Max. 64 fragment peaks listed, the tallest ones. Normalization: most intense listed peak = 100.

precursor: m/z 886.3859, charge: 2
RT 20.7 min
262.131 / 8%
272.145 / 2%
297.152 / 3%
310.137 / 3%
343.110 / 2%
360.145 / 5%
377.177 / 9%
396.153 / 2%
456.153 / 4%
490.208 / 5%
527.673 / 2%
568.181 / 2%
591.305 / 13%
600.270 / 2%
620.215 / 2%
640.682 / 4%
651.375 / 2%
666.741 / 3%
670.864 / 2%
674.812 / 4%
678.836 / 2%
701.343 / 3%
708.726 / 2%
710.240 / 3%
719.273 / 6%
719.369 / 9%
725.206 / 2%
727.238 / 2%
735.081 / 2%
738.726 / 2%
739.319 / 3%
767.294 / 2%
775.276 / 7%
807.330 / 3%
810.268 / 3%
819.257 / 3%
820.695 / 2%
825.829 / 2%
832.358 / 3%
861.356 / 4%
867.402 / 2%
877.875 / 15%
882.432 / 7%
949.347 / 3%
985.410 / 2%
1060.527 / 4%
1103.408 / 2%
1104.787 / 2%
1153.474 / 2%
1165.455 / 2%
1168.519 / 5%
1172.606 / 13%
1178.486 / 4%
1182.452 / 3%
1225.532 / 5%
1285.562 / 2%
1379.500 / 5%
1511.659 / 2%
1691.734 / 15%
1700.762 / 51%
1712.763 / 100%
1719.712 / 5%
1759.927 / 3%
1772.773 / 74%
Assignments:
377.177,y3
591.305,y5
719.369,y6
882.432,y7
1168.519,y10
490.208,b4
719.273,b6
360.145,y3-NH3
877.875,parent-NH3(2+)
Ranking:
1. NFNNNDGNYQTIDSR, probability 99%
Monoisotopic mass: 1770.7558 Da | Mass error: +0.8 ppm | Share of listed intensity explained: 15% | Bond coverage: 7 of 14 | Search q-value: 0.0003 | Residues whose order the peaks leave open: N1-N4, G7-N8, T11-I12, D13-R15

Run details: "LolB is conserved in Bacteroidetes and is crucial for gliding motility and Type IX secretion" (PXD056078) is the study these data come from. organism=Flavobacterium johnsoniae. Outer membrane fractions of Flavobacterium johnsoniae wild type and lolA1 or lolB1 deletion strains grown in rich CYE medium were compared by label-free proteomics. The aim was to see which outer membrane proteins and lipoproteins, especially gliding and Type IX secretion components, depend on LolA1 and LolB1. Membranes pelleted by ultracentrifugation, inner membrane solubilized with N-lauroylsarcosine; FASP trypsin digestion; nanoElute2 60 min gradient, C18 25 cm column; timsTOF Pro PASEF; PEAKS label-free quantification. The digestion used trypsin. Which instrument? timsTOF Pro.